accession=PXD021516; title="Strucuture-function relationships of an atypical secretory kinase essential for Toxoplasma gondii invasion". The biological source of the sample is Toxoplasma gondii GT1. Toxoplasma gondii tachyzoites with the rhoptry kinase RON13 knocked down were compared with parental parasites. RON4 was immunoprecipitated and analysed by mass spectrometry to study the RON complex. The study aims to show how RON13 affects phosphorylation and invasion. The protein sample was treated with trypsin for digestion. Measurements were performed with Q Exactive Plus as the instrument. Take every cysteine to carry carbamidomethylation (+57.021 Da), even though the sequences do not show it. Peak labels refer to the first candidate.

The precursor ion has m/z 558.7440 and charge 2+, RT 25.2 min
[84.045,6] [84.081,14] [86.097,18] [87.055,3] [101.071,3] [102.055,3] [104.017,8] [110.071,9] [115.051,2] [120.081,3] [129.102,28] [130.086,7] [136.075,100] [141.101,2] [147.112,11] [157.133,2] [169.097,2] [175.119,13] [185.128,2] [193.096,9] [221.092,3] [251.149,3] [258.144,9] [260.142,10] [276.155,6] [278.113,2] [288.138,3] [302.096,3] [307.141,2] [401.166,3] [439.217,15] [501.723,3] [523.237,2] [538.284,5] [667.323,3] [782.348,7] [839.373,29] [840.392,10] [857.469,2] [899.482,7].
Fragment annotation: 147.11 y1 +K, 276.16 y2 +E, 439.22 y3 +Y, 538.28 y4 +V, 667.32 y5 +E, 782.35 y6 +D, 839.37 y7 +G, 501.72 y8^2+ +Y, 115.05 b2 +GG, 278.11 b3 +Y, 129.10 y1-H2O, 130.09 y1-NH3, 258.14 y2-H2O, 87.06 a2, 193.10 internal-GY-CO, 221.09 internal-GY, 302.10 internal-GDE, 401.17 internal-GDEV, 84.05 Imm-E-H2O, 84.08 Imm-K-NH3, 102.06 Imm-E, 136.08 Imm-Y
Peptide call: GGYGDEVYEK
Assignment confidence: firm, 99%
Lower-ranked matches: nothing close
Modified residues: none
Chemical formula: C49H69N11O19
Theoretical neutral mass: 1115.4771 Da
Mass error: -3.3 ppm
Cleavages seen: 8 of 9
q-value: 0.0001
Protein: dTMP kinase (TGGT1_306970, A0A125YT90)
Position in protein: 193-202
Species: Toxoplasma gondii
Neutral mass: 1115.473 Da